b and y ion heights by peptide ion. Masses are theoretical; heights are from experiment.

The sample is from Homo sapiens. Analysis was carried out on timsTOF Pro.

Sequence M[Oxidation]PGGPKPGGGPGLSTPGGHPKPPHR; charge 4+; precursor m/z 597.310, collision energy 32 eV
245.0954	40	b2
253.6453	67	y4++
302.1169	19	b3
312.1779	82	y2
317.6928	76	y5++
341.1731	74	b7++
359.1384	105	b4
366.2192	84	y6++
369.6838	56	b8++
398.1945	49	b9++
409.2306	121	y3
426.7053	50	b10++
434.7487	98	y7++
456.1911	59	b5
463.2594	66	y8++
475.2317	70	b11++
491.7701	66	y9++
503.7424	38	b12++
506.2834	999	y4
540.2965	539	y10++
560.2844	104	b13++
584.2861	45	b6
590.8203	145	y11++
603.8004	39	b14++
634.3364	232	y12++
634.3784	119	y5
654.3243	19	b15++
681.3389	50	b7
690.8784	56	y13++
719.3891	166	y14++
731.3614	23	b17++
731.4311	795	y6
738.3604	86	b8
759.8721	55	b18++
767.9155	30	y15++
795.3818	34	b9
796.4262	55	y16++
824.9370	30	y17++
828.4016	42	b19++
852.4033	39	b10
853.4477	57	y18++
868.4901	92	y7
901.9741	182	y19++
925.5115	60	y8
966.0215	45	y20++
982.5330	82	y9
1006.4775	61	b12
1014.5479	43	y21++
1071.5695	44	y23++
1079.5857	120	y10
1119.5615	24	b13
1180.6334	17	y11
1206.5936	62	b14
1267.6654	26	y12

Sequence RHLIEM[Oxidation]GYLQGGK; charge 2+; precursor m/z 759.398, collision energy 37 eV
261.1557	814	y3
294.1673	647	b2
389.2143	999	y4
407.2514	546	b3
502.2984	379	y5
520.3354	620	b4
649.3780	426	b5
665.3617	518	y6
722.3832	379	y7
796.4134	92	b6
853.4349	278	b7
869.4186	379	y8
1016.4982	370	b8
1111.5452	416	y10
1129.5823	268	b9
1257.6409	546	b10
1361.6882	370	y12
1371.6838	194	b12

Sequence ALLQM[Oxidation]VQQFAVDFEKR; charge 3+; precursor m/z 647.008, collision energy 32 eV
298.2125	454	b3
303.2139	166	y2
347.6796	674	y5++
426.2711	182	b4
432.2565	363	y3
432.7323	484	y7++
506.2665	431	y8++
570.2958	348	y9++
573.3065	447	b5
579.3250	477	y4
634.3251	704	y10++
672.3749	734	b6
683.8593	893	y11++
694.3519	961	y5
757.3770	394	y12++
793.4203	757	y6
800.4335	197	b7
821.4063	636	y13++
864.4574	999	y7
877.9484	545	y14++
928.4921	227	b8
934.4904	204	y15++
1011.5258	439	y8
1139.5844	83	y9
1146.5975	560	b10
1267.6429	356	y10
1513.7468	363	y12

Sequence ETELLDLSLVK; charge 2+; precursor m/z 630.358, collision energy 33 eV
231.0975	999	b2
360.1401	500	b3
446.2973	460	y4
473.2242	441	b4
559.3813	607	y5
586.3083	754	b5
674.4083	744	y6
787.4924	558	y7
900.5764	382	y8
1029.6190	255	y9
1130.6667	470	y10

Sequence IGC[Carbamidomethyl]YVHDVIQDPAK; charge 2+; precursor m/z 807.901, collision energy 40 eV
218.1499	295	y2
315.2027	999	y3
331.1435	322	b3
430.2296	306	y4
494.2068	322	b4
558.2882	301	y5
593.2752	467	b5
671.3723	473	y6
730.3341	290	b6
770.4407	263	y7
845.3610	279	b7
885.4677	134	y8
944.4294	129	b8
1022.5266	564	y9
1057.5135	204	b9
1121.5950	258	y10
1300.5990	247	b11

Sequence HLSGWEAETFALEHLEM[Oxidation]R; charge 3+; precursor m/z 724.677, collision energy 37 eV
251.1503	999	b2
338.1823	225	b3
351.1736	68	y5++
391.1850	272	b7++
395.2037	272	b4
451.1969	330	y3
455.7063	282	b8++
506.2302	633	b9++
507.7555	413	y8++
564.2810	371	y4
581.2831	450	b5
581.2897	769	y9++
631.8135	371	y10++
696.3348	466	y11++
701.3399	387	y5
710.3256	528	b6
731.8534	324	y12++
781.3628	340	b7
796.3747	125	y13++
830.3825	309	y6
861.4177	125	b15++
910.4053	199	b8
917.9250	340	y15++
943.4666	230	y7
961.4411	178	y16++
1011.4531	251	b9
1014.5037	565	y8
1017.9831	356	y17++
1158.5215	209	b10
1229.5586	131	b11
1262.6198	183	y10

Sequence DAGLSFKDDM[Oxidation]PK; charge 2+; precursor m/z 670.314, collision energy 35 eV
244.0928	572	b3
244.1656	439	y2
357.1768	536	b4
391.2010	193	y3
444.2089	530	b5
506.2279	536	y4
621.2549	331	y5
719.3723	144	b7
749.3498	349	y6
834.3992	235	b8
896.4182	999	y7
949.4261	644	b9
983.4503	301	y8
1096.4615	162	b10
1096.5343	66	y9
1153.5558	385	y10

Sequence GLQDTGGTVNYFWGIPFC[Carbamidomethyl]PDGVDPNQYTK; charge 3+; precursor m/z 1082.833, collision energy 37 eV
248.1605	999	y2
299.1714	594	b3
433.2061	415	y7++
515.2460	462	b5
539.2824	462	y4
617.2910	679	y11++
697.3063	283	y12++
730.3366	443	b8
750.3781	519	y6
819.3669	603	y14++
829.4050	471	b9
865.4050	424	y7
875.9089	424	y15++
904.4196	688	y16++
997.4593	471	y17++
1021.4949	151	y9
1136.5219	264	y10
1152.5251	679	y19++
1253.5797	302	b12

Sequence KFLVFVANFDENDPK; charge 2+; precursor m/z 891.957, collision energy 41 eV
244.1656	890	y2
276.1707	575	b2
359.1925	944	y3
389.2547	848	b3
473.2354	725	y4
488.3231	329	b4
602.2780	616	y5
635.3915	985	b5
734.4600	137	b6
805.4971	630	b7
864.3734	397	y7
978.4163	999	y8
1049.4534	848	y9
1148.5219	657	y10
1181.6354	766	b10
1295.5902	137	y11
1394.6587	725	y12
1507.7427	794	y13
1539.7478	137	b13

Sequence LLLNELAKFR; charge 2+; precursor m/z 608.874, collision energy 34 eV
454.3024	643	b4
696.4291	425	b6
763.4461	999	y6
877.4890	586	y7
990.5731	632	y8
1103.6571	471	y9

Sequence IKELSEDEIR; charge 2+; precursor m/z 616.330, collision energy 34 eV
242.1863	999	b2
288.2030	894	y2
371.2289	180	b3
417.2456	804	y3
532.2725	421	y4
661.3151	338	y5
700.3876	195	b6
748.3472	751	y6
861.4312	699	y7
944.4571	203	b8
990.4738	954	y8